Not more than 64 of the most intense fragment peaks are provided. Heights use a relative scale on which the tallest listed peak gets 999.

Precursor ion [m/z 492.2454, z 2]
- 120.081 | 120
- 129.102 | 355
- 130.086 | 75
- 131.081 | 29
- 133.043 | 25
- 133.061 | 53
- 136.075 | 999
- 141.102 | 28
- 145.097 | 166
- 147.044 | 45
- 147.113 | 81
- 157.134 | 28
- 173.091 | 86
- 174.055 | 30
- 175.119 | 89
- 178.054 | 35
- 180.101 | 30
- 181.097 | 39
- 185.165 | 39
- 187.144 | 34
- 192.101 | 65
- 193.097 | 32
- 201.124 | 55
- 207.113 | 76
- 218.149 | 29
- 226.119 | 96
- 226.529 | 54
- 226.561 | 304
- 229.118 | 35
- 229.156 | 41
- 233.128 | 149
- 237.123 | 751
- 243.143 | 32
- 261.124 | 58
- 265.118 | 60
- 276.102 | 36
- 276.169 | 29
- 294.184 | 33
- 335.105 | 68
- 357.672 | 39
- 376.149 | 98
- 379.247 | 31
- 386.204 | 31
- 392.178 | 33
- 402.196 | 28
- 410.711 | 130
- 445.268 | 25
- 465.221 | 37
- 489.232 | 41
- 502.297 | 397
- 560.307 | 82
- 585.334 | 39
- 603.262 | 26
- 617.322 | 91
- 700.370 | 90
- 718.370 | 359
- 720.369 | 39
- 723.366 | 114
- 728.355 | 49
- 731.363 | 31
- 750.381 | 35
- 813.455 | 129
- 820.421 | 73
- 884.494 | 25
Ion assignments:
y2 +KA	218.149
y4 +LN	445.268
y5 +D	560.307
y6 +Y	723.366
y7 +P	820.421
y7^2+	410.711
b2 +YP	261.124
y2-NH3	201.124
y7-NH3^2+	402.196
a2	233.128
int. PYD	376.149
int. YDL	392.178
int. PYDL	489.232
Imm-Y	136.075
First choice: YPYDLNKA (confidence 75%)

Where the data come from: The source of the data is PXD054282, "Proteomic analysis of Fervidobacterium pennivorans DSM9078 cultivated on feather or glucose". Taxon: Fervidobacterium pennivorans DSM 9078. Sample details: strain: DSM 9078; genome: CP003260. Protein digestion was performed with trypsin. Measured on Orbitrap Exploris 480.